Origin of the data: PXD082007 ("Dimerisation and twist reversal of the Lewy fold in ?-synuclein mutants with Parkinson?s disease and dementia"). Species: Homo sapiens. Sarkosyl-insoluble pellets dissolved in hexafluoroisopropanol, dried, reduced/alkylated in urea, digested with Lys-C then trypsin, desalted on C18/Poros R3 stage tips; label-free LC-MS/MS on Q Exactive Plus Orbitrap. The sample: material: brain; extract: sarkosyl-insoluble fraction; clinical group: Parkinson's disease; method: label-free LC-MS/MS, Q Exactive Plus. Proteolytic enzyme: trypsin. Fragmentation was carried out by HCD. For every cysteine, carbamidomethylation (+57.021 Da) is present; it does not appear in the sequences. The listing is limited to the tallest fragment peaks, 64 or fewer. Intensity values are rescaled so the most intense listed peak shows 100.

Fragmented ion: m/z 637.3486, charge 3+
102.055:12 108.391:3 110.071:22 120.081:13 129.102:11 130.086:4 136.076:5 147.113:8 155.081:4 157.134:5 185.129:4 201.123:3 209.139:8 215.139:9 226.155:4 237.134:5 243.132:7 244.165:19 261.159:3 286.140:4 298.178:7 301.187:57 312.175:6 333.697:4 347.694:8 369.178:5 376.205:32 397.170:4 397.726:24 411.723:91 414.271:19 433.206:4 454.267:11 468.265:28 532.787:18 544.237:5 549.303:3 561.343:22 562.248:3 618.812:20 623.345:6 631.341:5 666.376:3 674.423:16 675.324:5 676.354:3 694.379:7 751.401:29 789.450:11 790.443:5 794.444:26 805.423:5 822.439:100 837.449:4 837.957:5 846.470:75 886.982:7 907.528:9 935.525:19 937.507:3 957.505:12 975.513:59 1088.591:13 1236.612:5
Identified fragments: Imm-E 102.055 | Imm-H 110.071 | Imm-F 120.081 | y1-H2O 129.102 | y1-NH3 130.086 | y1 147.113 | int. GP 155.081 | int. AL-CO 157.134 | int. AL 185.129 | a2 209.139 | int. LE-CO 215.139 | y2-H2O 226.155 | b2 237.134 | int. LE 243.132 | y2 244.165 | int. IF 261.159 | int. GDI 286.140 | y3 301.187 | b5++ 312.175 | b6++ 347.694 | b7++ 376.205 | b8++ 411.723 | y4 414.271 | int. GDIF 433.206 | b9++ 468.265 | b10++ 532.787 | y5 561.343 | b12++ 618.812 | b5 623.345 | p-H2O+++ 631.341 | y6 674.423 | b6 694.379 | b7 751.401 | y7 789.450 | a8 794.444 | b15++ 805.423 | b8 822.439 | y16++ 837.449 | y16++ isotope 837.957 | y8 846.470 | y17++ 886.982 | a9 907.528 | b9 935.525 | y9-H2O 957.505 | y9 975.513 | y10 1088.591 | b12 1236.612
Putative peptide: HVRVMAGALEGDIFIGPK (very high)
Modifications: none
Monoisotopic mass: 1909.0244 Da
Mass error: -0.2 ppm
Explained intensity: 90%
Source protein: Alpha-centractin (ACTR1A, P61163)
Residues: 44-61
Organism: Homo sapiens